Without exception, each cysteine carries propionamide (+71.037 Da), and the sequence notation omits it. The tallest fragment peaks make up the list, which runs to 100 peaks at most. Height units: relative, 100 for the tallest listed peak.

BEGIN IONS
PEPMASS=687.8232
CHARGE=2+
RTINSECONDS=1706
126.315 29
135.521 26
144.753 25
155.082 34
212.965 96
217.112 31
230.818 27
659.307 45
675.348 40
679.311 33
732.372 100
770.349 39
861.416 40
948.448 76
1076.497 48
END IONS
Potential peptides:
1) GPGSGASEGPGGAFAR (90%)
PTMs: none | Chemical formula: C57H87N19O21 | Precursor error: -0.4 ppm | Bonds covered: 7 of 15 | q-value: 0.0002 | Species: Bos taurus | Neutral mass: 1373.632 Da | Stretches of unproven order: G3-S4, G5-A6, P10-R16
Assigned peaks: 675.35 is y7, 732.37 is y8 +G, 861.42 is y9 +E, 948.45 is y10 +S, 1076.50 is y12 +GA, 659.31 is y15²⁺ +PGS, 155.08 is b2 +GP, 679.31 is precursor-NH3²⁺

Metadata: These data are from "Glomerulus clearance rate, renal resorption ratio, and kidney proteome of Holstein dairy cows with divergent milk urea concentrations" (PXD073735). Source organism: Bos taurus. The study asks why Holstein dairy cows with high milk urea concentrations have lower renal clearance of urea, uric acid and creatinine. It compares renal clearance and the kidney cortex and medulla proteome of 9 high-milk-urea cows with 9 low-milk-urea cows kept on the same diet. Recorded for this sample: strain: German Holstein; material: kidney cortex and medulla; medium: total mixed ration, 15% crude protein. The proteins had been digested by trypsin. Measured on Q Exactive HF.